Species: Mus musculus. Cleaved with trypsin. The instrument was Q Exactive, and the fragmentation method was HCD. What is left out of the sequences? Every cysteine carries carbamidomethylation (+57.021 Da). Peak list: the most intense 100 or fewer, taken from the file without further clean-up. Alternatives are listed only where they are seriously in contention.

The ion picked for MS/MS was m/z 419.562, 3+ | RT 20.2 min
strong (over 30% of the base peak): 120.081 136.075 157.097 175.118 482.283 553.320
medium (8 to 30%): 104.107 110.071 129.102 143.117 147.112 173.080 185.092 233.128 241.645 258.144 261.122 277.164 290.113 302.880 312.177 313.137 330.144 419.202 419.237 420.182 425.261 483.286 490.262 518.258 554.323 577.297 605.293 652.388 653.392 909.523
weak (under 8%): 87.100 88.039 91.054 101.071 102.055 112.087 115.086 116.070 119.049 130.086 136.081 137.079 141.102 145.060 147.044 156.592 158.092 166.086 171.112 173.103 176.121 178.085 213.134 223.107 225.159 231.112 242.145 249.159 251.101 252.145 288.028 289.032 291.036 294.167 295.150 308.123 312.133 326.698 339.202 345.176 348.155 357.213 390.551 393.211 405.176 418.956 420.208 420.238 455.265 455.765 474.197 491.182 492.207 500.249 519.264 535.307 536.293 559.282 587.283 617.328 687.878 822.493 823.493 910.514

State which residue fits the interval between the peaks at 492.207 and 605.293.
Between the peaks lies a gap of 113.086, matching leucine or isoleucine (L/I), for which the residue mass is 113.084.

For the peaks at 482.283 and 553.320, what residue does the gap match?
Taking the difference yields 71.037, in agreement with alanine (A), residue mass 71.037.

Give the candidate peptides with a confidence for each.
SPYSGLVAGLHR - 0.99

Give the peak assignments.
553.320 y5, 136.075 Imm-Y, 482.283 y4, 175.118 y1, 157.097 a2, 652.388 y6, 277.164 y5^2, 312.177 y2, 554.323 y5 isotope, 233.128 internal PY-CO, 185.092 b2, 110.071 Imm-H, 605.293 b6, 483.286 y4 isotope, 577.297 a6, 518.258 internal PYSGL, 143.117 internal GL-CO, 290.113 internal YSG-H2O, 258.144 internal SGL, 653.392 y6 isotope, 241.645 y4^2, 909.523 y9, 425.261 y3, 261.122 internal PY, 330.144 b3-H2O, 587.283 b6-H2O, 171.112 internal GL, 474.197 b5-H2O, 822.493 y8, 492.207 b5, 295.150 y2-NH3, 348.155 b3, 137.079 Imm-Y isotope, 251.101 internal YS, 158.092 y1-NH3, 223.107 internal YS-CO, 308.123 internal YSG, 536.293 y5-NH3, 405.176 internal PYSG, 519.264 internal PYSGL isotope, 294.167 y2-H2O, 617.328 internal PYSGLV, 455.265 y9^2, 112.087 Imm-R-NH3, 145.060 internal SG, 357.213 internal SGLV, 156.592 y2^2, 176.121 y1 isotope, 455.765 y9^2 isotope, 326.698 y6^2, 242.145 y4^2 isotope, 213.134 y3^2, 390.551 y11^3, 823.493 y8 isotope